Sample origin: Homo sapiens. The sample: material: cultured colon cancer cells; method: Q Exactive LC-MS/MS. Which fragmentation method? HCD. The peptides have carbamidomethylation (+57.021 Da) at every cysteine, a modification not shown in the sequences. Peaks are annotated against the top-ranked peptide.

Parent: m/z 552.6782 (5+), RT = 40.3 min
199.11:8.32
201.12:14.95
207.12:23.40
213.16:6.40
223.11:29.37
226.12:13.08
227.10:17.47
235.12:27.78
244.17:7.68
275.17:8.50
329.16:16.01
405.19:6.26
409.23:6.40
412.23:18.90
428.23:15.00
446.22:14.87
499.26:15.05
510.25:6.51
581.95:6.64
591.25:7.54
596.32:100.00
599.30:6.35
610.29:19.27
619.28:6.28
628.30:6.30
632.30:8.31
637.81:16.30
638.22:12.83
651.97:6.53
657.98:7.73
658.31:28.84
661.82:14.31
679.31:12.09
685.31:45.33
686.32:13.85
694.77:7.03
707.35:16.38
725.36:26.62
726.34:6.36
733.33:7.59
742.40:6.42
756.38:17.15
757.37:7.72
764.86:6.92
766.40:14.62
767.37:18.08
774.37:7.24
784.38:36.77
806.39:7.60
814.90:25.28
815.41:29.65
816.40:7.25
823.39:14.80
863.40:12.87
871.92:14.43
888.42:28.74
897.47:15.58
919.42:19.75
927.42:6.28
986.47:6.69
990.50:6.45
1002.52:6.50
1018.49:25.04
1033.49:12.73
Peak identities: 275.17: y3 | 412.23: y4 | 499.26: y5 | 596.32: y6 | 725.36: y7 | 888.42: y8 | 814.90: y15++ | 510.25: y24^5 | 213.16: b2 | 897.47: b9 | 201.12: y2-NH3 | 707.35: y7-H2O | 757.37: y14-H2O++ | 806.39: y15-NH3++ | 226.12: internal PAG | 329.16: internal GRD | 428.23: internal VGRD | 619.28: internal PHPETG | 628.30: internal PETGKD | 815.41: y15++ iso1
Matches:
1. IVGRDPAGMPHPETGKDLYEPSHGAK (highly likely)
Modifications: none | Formula: C120H187N35O38S | Monoisotopic mass: 2758.3497 Da | Share of listed intensity explained: 39% | Cleavages seen: 9 of 25 | From protein: Bifunctional 3'-phosphoadenosine 5'-phosphosulfate synthase 1 (PAPSS1, O43252) | Protein positions: 519-544 | Organism: Homo sapiens | Order not fixed by the main ion series: I1-V2, G3-M9, P10-H11, P12-L18, G24-K26